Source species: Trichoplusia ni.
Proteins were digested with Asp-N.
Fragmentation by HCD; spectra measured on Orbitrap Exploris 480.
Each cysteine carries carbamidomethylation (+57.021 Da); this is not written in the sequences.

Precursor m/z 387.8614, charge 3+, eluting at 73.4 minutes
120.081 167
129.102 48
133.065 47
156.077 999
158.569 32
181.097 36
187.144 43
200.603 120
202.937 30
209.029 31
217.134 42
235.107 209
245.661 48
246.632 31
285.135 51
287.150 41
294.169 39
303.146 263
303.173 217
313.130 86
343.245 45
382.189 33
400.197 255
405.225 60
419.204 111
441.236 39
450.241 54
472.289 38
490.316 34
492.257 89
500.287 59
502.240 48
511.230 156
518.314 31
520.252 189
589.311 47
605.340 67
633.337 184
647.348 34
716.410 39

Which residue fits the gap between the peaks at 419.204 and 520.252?
The residue matching the gap of 101.048 is threonine (T), residue mass 101.048.

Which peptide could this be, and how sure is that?
DFRTLEPFH
Est. probability: 99%
Alternatives: none in contention

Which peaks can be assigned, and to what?
120.08 = immonium F | 156.08 = y1 | 200.60 = y3 2+ | 235.11 = a2 | 285.14 = y2-H2O | 303.15 = y2 | 382.19 = prec-NH3 3+ | 400.20 = y3 | 405.23 = FRT internal | 419.20 = b3 | 441.24 = y7-H2O 2+ | 450.24 = y7 2+ | 492.26 = a4 | 500.29 = RTLE internal | 502.24 = b4-H2O | 511.23 = y4-H2O | 520.25 = b4 | 605.34 = a5 | 633.34 = b5

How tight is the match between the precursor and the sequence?
Calculated m/z 387.8611 implies an error of +0.8 ppm.

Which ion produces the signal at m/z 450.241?
The signal at m/z 450.241 is annotated y7 2+: the last 7 residues (RTLEPFH), charge 2+.

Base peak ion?
m/z 156.077 is identified as y1, representing the last residue (H), charge 1+.